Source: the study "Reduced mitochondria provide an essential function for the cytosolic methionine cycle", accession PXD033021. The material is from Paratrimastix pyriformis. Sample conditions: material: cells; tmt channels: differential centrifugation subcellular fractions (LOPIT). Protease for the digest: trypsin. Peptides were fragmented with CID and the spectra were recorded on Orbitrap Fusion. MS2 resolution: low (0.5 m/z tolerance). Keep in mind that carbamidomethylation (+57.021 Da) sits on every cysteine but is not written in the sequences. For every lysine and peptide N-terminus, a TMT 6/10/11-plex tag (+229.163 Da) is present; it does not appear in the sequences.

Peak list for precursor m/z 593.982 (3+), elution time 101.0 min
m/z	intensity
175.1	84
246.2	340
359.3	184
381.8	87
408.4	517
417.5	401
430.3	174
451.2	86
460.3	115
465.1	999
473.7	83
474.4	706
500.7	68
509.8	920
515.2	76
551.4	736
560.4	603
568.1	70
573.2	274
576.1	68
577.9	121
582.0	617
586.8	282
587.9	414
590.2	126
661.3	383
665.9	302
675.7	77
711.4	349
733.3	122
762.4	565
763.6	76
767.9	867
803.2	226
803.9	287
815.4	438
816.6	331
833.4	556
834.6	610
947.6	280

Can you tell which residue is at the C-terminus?
R (arginine).

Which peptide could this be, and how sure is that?
1) MVTGDTIATACAIAR (99%)

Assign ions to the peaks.
175.1  y1+ +R
246.2  y2+ +A
359.3  y3+ +I
430.3  y4+ +A
590.2  y5+ +C
661.3  y6+ +A
762.4  y7+ +T
381.8  y7++
833.4  y8+ +A
417.5  y8++
473.7  y9++ +I
582.0  y11++ +DT
460.3  b2+ +MV
733.3  b5+ +TGD
834.6  b6+ +T
947.6  b7+ +I
509.8  b8++ +A
560.4  b9++ +T
711.4  b12++ +ACA
767.9  b13++ +I
803.9  b14++ +A
515.2  y10-H2O++
500.7  b8-H2O++
551.4  b9-H2O++
586.8  b10-H2O++
763.6  y7+ iso1

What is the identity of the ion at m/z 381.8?
Identity of m/z 381.8: y7++ - the last 7 residues (TACAIAR), charge 2+.

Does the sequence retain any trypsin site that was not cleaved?
No missed cleavages.

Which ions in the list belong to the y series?
y1, y2, y3, y4, y5, y6, y7, y8, y9 and y11.